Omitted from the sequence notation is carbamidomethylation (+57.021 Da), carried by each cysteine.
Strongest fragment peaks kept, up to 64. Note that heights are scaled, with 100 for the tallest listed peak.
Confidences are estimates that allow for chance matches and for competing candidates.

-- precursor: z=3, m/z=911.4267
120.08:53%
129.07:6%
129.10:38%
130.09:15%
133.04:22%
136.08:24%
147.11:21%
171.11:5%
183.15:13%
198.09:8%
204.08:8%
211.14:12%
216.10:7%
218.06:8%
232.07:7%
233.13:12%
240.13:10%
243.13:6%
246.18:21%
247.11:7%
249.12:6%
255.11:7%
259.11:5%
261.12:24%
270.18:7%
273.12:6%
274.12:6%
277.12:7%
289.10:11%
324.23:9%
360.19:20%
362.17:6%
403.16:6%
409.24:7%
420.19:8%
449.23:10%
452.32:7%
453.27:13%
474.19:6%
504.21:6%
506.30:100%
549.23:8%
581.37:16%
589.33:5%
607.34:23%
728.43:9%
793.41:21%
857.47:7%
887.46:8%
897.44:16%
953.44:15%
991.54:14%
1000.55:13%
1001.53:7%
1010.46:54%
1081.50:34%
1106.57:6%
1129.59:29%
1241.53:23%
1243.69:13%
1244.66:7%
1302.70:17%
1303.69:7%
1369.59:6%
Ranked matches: {"GSQFEKPLLEFSGACAGCGETPYVK": "secure"}
Modified residues: only the fixed ones | Elemental formula: C120H182N30O39S2 | Theoretical neutral mass: 2731.2622 Da | Precursor error: -1.4 ppm | Matched intensity: 81% | Neutral mass: 2731.258 Da | Stretches of unproven order: G1-Q3, K6-L8, F11-S12, G13-A14, G19-E20
Peak labels:
120.08:53% "immonium F"
129.07:6% "internal GA"
129.10:38% "y1-H2O"
130.09:15% "y1-NH3"
133.04:22% "immonium C(cam)"
136.08:24% "immonium Y"
147.11:21% "y1"
171.11:5% "unassigned"
183.15:13% "internal PL-CO"
198.09:8% "internal SQ-H2O"
204.08:8% "internal AC-CO"
211.14:12% "internal PL"
216.10:7% "internal SQ"
218.06:8% "internal GC"
232.07:7% "internal AC"
233.13:12% "internal PY-CO"
240.13:10% "unassigned"
243.13:6% "internal LE"
246.18:21% "y2"
247.11:7% "unassigned"
249.12:6% "internal FE-CO"
255.11:7% "b3-H2O"
259.11:5% "internal FE-H2O"
261.12:24% "internal PY"
270.18:7% "unassigned"
273.12:6% "b3"
274.12:6% "unassigned"
277.12:7% "internal FE"
289.10:11% "internal GAC"
324.23:9% "internal PLL"
360.19:20% "internal PYV"
362.17:6% "internal TPY"
403.16:6% "b4-NH3"
409.24:7% "y3"
420.19:8% "b4"
449.23:10% "unassigned"
452.32:7% "internal KPLL"
453.27:13% "internal PLLE"
474.19:6% "unassigned"
504.21:6% "unassigned"
506.30:100% "y4"
549.23:8% "b5"
581.37:16% "unassigned"
589.33:5% "y5-H2O"
607.34:23% "y5"
728.43:9% "unassigned"
793.41:21% "y7"
857.47:7% "unassigned"
887.46:8% "b8"
897.44:16% "unassigned"
953.44:15% "y8"
991.54:14% "unassigned"
1000.55:13% "b9"
1001.53:7% "unassigned"
1010.46:54% "y9"
1081.50:34% "y10"
1106.57:6% "unassigned"
1129.59:29% "b10"
1241.53:23% "y11"
1243.69:13% "unassigned"
1244.66:7% "unassigned"
1302.70:17% "unassigned"
1303.69:7% "unassigned"
1369.59:6% "y13"

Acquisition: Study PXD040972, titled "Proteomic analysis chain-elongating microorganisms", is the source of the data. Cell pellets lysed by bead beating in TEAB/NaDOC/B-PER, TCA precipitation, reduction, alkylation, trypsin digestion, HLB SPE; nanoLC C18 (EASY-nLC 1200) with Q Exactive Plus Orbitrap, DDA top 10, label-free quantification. Experimental condition: organism: Clostridium kluyveri-dominated enrichment culture; material: cell pellet; medium: mineral medium. Digestion protease: trypsin. The experiment used HCD for fragmentation.